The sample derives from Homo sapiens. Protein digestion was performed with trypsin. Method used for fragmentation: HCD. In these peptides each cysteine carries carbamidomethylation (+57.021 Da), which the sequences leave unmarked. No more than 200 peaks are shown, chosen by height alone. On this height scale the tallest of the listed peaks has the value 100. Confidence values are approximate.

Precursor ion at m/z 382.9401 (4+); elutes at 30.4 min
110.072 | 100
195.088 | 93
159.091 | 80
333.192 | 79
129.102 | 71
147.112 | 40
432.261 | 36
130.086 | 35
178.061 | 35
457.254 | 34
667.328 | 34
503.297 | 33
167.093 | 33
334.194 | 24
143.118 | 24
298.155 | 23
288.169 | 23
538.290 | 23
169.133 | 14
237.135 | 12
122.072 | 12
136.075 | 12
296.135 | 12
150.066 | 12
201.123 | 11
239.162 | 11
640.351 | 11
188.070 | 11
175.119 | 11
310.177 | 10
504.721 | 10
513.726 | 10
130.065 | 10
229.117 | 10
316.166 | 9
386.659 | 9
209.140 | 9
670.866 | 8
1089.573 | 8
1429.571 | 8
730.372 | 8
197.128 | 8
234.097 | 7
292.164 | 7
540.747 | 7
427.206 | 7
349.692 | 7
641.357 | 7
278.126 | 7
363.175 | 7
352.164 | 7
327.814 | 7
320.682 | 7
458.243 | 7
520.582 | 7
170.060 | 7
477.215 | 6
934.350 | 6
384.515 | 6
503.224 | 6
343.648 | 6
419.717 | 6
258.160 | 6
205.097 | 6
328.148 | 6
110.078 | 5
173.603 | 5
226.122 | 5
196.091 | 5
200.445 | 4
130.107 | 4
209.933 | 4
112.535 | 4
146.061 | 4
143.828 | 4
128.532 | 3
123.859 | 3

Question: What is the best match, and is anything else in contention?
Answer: {"GHTNQDHVHAVWK": "very high, 99%"}

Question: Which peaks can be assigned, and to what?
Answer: 110.072 imm H, 195.088 b2, 159.091 imm W, 333.192 y2, 129.102 y1-H2O, 147.112 y1, 432.261 y3, 130.086 y1-NH3, 503.297 y4, 167.093 a2, 334.194 y2 isotope, 237.135 HV internal, 296.135 b3, 640.351 y5, 504.721 b9-H2O++, 513.726 b9++, 316.166 y2-NH3, 386.659 b7-H2O++, 209.140 HV-CO internal, 641.357 y5 isotope, 278.126 b3-H2O, 352.164 DHV internal, 320.682 y5++, 196.091 b2 isotope, 130.107 y1-H2O isotope

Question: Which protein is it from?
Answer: Transcription termination factor 2 (TTF2, Q9UNY4), residues 525 to 537.

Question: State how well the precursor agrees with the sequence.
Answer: The expected m/z is 382.9406, making the error -1.2 ppm.

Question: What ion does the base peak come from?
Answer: m/z 110.072 corresponds to imm H, i.e. the immonium ion of histidine.